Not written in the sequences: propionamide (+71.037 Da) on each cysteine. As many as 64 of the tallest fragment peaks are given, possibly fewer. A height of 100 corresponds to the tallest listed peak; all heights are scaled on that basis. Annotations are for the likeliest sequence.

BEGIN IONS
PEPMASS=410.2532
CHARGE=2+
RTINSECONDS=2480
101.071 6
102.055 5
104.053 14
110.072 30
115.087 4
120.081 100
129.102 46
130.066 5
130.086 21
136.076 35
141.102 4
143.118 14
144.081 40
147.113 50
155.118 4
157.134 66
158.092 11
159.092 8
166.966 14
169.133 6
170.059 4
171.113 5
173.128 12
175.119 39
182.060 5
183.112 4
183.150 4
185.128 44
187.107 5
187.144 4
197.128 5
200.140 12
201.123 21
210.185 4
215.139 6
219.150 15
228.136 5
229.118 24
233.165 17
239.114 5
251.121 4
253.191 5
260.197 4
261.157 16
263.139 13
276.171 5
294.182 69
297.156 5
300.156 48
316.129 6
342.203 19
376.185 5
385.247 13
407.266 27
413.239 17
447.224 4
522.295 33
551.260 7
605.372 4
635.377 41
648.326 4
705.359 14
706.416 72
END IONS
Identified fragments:
147.11 y1
294.18 y2
407.27 y3
522.30 y4
635.38 y5
706.42 y6
185.13 b2
413.24 b4
129.10 y1-H2O
130.09 y1-NH3
276.17 y2-H2O
157.13 a2
385.25 a4
201.12 internal LD-CO
229.12 internal LD
300.16 internal ALD
342.20 internal LDL
376.19 internal DLF
120.08 F immonium
Proposed sequence: IALDLFK [firm, 99%]
Modified residues: none | Calculated mass: 818.4902 Da | Precursor error: +2.0 ppm | Share of listed intensity explained: 62% | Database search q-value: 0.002 | Precursor neutral mass: 818.492 Da | Order not shown by the fragments: none

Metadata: Digest: trypsin. Spectra were acquired on Q Exactive.